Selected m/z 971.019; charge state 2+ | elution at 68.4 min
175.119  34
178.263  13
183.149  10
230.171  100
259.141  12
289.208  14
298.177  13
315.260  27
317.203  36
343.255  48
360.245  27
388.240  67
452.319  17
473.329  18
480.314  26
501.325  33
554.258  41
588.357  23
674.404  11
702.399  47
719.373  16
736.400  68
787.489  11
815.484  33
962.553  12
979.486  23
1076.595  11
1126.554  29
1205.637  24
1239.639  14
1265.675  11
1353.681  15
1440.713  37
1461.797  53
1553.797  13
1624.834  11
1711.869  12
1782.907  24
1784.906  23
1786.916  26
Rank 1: [TMT6plex]-SAISNLFGGEPLSYTR [99%]
Modified residues: a TMT 6/10/11-plex tag on the N-terminus
Formula: C84[13C]4H138N21[15N]O27
Calculated monoisotopic mass: 1940.0206 Da
Intensity explained: 69%
Bond coverage: 10 of 15
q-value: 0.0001
Neutral mass: 1940.023 Da
Residues the ladder does not order: P11-T15
Assigned peaks: 230.171 = tag ion, 736.400 = y6, 388.240 = b2, 702.399 = b5, 1440.713 = y13, 317.203 = b1, 175.119 = y1, 815.484 = b6, 501.325 = b3, 1126.554 = y10, 360.245 = a2, 1205.637 = b10, 588.357 = b4, 979.486 = y9, 473.329 = a3, 719.373 = y6-NH3, 1353.681 = y12, 1239.639 = y11, 289.208 = a1, 1553.797 = y14, 298.177 = PLS internal, 259.141 = y2-NH3, 962.553 = b7, 1624.834 = y15, 787.489 = a6, 674.404 = a5, 1076.595 = b9

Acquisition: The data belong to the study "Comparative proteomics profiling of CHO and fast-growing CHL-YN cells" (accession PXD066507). Sample organism: Cricetulus griseus. Sample conditions: tmt channels: CHO-K1-IgG cells, CHL-YN-IgG cells, lung tissue (triplicates); fraction: 24. Protein digestion was performed with trypsin. Acquired on Orbitrap Fusion Lumos with HCD.